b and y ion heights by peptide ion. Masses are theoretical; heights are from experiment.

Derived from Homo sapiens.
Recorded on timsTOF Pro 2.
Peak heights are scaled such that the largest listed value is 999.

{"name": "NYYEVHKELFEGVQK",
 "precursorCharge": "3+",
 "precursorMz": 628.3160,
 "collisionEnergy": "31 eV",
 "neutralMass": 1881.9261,
 "mz_values": [278.114, 431.261, 441.177, 560.304, 570.219, 607.830, 657.364, 707.372, 721.886, 803.417, 820.456, 868.918, 884.949, 934.442, 949.499, 1077.594, 1214.653, 1313.721],
 "intensity_values": [857, 567, 385, 702, 479, 567, 911, 621, 547, 999, 540, 938, 702, 851, 385, 486, 391, 236],
 "label": ["b2", "y4", "b3", "y5", "b4", "y10^2", "y11^2", "y6", "y12^2", "y13^2", "y7", "b14^2", "y14^2", "b7", "y8", "y9", "y10", "y11"]}

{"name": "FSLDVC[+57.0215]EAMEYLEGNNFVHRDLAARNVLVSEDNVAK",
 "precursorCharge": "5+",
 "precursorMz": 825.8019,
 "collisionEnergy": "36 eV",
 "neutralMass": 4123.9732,
 "mz_values": [235.108, 431.261, 463.219, 562.287, 722.318, 743.405, 762.363, 851.360, 861.431, 922.398, 1053.438, 1182.481, 1206.541, 1345.544],
 "intensity_values": [425, 100, 846, 789, 449, 473, 579, 999, 464, 249, 291, 579, 234, 258],
 "label": ["b2", "y4", "b4", "b5", "b6", "y14^2", "y7", "b7", "y8", "b8", "b9", "b10", "b20^2", "b11"]}

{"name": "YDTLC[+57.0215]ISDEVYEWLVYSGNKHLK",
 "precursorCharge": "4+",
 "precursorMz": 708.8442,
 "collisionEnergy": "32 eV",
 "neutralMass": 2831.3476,
 "mz_values": [380.145, 523.293, 653.260, 672.875, 696.415, 737.396, 766.344, 783.447, 818.928, 853.376, 868.462, 932.983, 968.403, 990.497, 1045.579, 1097.446, 1158.663],
 "intensity_values": [815, 777, 521, 358, 174, 581, 299, 434, 896, 168, 472, 999, 489, 727, 679, 391, 250],
 "label": ["b3", "y9^2", "b5", "y11^2", "y6", "y12^2", "b6", "y7", "y13^2", "b7", "y14^2", "y15^2", "b8", "y16^2", "y9", "b9", "y10"]}

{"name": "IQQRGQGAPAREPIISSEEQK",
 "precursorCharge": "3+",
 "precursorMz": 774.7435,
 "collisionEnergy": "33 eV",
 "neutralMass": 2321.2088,
 "mz_values": [404.214, 582.323, 646.845, 933.489, 1024.530, 1088.559],
 "intensity_values": [383, 720, 383, 314, 999, 302],
 "label": ["y3", "b11^2", "b12^2", "y8", "b19^2", "b20^2"]}

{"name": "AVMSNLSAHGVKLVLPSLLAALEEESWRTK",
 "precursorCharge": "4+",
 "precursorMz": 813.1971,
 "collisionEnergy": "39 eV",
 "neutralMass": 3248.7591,
 "mz_values": [389.185, 404.262, 468.233, 503.228, 589.296, 590.341, 616.312, 654.858, 660.333, 677.373, 704.392, 760.935, 806.416, 809.461, 816.933, 865.460, 909.519, 911.440, 922.002, 935.458, 968.462, 971.536, 1001.580, 1028.078, 1064.501, 1092.125, 1141.660, 1177.585, 1238.700, 1248.622, 1319.659, 1432.743, 1632.859],
 "intensity_values": [500, 623, 655, 928, 480, 539, 175, 681, 668, 597, 765, 597, 629, 655, 733, 837, 772, 448, 675, 655, 454, 480, 344, 311, 720, 779, 383, 292, 999, 363, 240, 292, 58],
 "label": ["b4", "y3", "y7^2", "b5", "y9^2", "y4", "b6", "b13^2", "y11^2", "y5", "b14^2", "b15^2", "y6", "b16^2", "y14^2", "y15^2", "b18^2", "b9", "y16^2", "y7", "b10", "y17^2", "b20^2", "y18^2", "y8", "y19^2", "y20^2", "y9", "y22^2", "y10", "y11", "y12", "y14"]}

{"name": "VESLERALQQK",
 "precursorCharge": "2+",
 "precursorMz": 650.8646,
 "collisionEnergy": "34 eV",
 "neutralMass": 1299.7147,
 "mz_values": [403.230, 516.314, 558.277, 587.351, 714.378, 743.452, 785.415, 872.495, 898.499, 985.579, 1026.558, 1072.611, 1154.616, 1201.654],
 "intensity_values": [890, 752, 583, 583, 594, 237, 732, 663, 702, 247, 643, 742, 524, 999],
 "label": ["y3", "y4", "b5", "y5", "b6", "y6", "b7", "y7", "b8", "y8", "b9", "y9", "b10", "y10"]}